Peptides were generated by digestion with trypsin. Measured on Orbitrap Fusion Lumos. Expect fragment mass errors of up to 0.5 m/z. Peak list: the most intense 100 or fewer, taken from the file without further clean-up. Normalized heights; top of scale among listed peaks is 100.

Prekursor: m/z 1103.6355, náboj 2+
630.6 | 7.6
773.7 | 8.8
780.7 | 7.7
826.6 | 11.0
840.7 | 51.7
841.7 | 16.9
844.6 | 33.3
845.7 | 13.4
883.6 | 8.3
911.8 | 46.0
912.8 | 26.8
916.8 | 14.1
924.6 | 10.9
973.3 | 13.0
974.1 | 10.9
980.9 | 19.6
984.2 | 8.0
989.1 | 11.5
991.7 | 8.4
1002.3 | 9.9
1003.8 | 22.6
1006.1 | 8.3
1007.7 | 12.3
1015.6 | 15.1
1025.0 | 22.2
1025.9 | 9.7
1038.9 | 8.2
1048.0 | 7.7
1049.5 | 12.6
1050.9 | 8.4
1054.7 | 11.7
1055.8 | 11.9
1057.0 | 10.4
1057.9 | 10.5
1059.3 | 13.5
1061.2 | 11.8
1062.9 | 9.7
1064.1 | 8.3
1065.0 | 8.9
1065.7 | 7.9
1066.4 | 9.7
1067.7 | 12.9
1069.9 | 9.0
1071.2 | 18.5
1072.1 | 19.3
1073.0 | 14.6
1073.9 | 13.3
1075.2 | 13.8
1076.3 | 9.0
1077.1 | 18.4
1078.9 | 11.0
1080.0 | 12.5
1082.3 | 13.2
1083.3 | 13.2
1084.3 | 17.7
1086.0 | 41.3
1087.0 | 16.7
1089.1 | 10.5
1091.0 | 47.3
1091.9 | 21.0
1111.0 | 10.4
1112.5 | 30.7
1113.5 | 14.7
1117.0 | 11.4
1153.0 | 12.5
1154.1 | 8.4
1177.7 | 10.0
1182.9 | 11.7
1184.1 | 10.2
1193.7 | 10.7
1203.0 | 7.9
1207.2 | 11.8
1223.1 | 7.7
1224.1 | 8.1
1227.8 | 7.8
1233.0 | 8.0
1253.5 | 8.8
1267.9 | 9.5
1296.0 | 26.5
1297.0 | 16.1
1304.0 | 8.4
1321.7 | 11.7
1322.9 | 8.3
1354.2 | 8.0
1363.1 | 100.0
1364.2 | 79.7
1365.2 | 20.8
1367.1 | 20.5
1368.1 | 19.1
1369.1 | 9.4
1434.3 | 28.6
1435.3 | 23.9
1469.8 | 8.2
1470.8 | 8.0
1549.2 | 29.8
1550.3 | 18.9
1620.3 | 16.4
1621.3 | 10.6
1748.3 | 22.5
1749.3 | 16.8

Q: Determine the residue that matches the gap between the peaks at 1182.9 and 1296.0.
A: The interval measures 113.1 and matches leucine or isoleucine (L/I), residue mass 113.1.

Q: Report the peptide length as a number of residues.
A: The peptide has 22 residues.

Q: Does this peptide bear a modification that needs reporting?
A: Yes. The peptide carries the following: oxidation on M1.

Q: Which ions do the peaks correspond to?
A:
840.7  y8
911.8  y9
1025.0  y10
1153.0  y11
1363.1  y13
1434.3  y14
1549.2  y15
1620.3  y16
1748.3  y18
980.9  y20 2+
773.7  b8
844.6  b9
1182.9  b12
1296.0  b13
1367.1  b14
841.7  y8 13C
845.7  b9 13C
912.8  y9 13C
1025.9  y10 13C
1154.1  y11 13C
1184.1  b12 13C
1297.0  b13 13C
1364.2  y13 13C
1368.1  b14 13C
1435.3  y14 13C
1550.3  y15 13C
1621.3  y16 13C
1749.3  y18 13C

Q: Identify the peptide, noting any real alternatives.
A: M[Oxidation]VLVGAADAPLQIAPITLLAGR
Confidence: almost certain

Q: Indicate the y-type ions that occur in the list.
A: y8, y9, y10, y11, y13, y14, y15, y16, y18 and y20.

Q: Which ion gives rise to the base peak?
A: Peak m/z 1363.1 -> y13: the last 13 residues (PLQIAPITLLAGR), charge 1+.